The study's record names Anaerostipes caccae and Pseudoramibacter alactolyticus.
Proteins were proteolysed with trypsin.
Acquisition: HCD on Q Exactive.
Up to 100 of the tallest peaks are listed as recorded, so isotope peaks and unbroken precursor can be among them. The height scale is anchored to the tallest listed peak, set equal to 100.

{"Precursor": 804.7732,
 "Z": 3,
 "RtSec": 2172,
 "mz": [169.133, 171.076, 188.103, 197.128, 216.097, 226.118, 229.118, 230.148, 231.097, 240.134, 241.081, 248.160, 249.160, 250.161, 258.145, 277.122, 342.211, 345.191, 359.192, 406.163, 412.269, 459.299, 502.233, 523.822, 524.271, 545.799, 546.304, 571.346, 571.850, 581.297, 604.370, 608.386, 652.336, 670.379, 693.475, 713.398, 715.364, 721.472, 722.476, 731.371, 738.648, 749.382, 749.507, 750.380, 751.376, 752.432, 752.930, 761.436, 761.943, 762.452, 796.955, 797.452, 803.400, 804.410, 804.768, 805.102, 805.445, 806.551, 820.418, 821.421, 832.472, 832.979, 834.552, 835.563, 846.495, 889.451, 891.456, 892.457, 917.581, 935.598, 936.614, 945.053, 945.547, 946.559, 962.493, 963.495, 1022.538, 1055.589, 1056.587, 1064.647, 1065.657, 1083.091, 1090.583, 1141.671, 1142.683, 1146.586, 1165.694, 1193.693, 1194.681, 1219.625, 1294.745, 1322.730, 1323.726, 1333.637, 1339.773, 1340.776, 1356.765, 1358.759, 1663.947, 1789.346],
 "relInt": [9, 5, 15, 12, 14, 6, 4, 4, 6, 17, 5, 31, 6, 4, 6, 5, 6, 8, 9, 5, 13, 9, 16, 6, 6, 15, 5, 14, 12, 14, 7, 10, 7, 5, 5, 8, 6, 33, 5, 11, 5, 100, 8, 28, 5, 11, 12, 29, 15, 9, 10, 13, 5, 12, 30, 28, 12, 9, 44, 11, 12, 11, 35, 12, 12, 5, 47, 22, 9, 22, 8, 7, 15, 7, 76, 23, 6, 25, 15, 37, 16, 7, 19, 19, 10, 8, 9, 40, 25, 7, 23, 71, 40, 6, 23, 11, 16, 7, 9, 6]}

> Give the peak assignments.
int. PV-CO = 169.133; int. PV = 197.128; int. PAG = 226.118; y2-H2O = 230.148; int. TE = 231.097; int. AAP = 240.134; y2 = 248.160; int. EK = 258.145; int. KAAA = 342.211; y3-H2O = 359.192; b4 = 412.269; b9-H2O 2+ = 459.299; int. PAGFE = 502.233; b10-H2O 2+ = 523.822; y4 = 524.271; y11 2+ = 545.799; y11 2+ 13C = 546.304; y5 = 581.297; b6 = 608.386; y6 = 652.336; a7 = 693.475; b7 = 721.472; b7 13C = 722.476; y7-H2O = 731.371; y7 = 749.382; y7 13C = 750.380; b14-H2O 2+ = 752.432; b14-NH3 2+ = 752.930; b14 2+ = 761.436; b14 2+ 13C = 761.943; b15 2+ = 796.955; b15 2+ 13C = 797.452; y8 = 820.418; y8 13C = 821.421; b16 2+ = 832.472; b16 2+ 13C = 832.979; b8 = 834.552; b8 13C = 835.563; y9 = 891.456; y9 13C = 892.457; b9-H2O = 917.581; b9 = 935.598; y10 = 962.493; y10 13C = 963.495; b10 = 1064.647; b10 13C = 1065.657; b21 2+ = 1083.091; y11 = 1090.583; a11 = 1165.694; b11 = 1193.693; y12 = 1219.625; a12 = 1294.745; b12 = 1322.730; b12 13C = 1323.726; b16 = 1663.947

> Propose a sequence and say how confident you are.
#1 AAIRPVLLTEEEKAAAPAGFETK | 99%

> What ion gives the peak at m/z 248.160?
The peak at m/z 248.160 belongs to y2, i.e. the last 2 residues (TK), charge 1+.

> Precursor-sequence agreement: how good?
A theoretical m/z of 804.7760 puts the error at -3.4 ppm.

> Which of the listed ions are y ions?
y2, y4, y5, y6, y7, y8, y9, y10, y11 and y12.

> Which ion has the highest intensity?
m/z 749.382, ion y7, the last 7 residues (PAGFETK), charge 1+.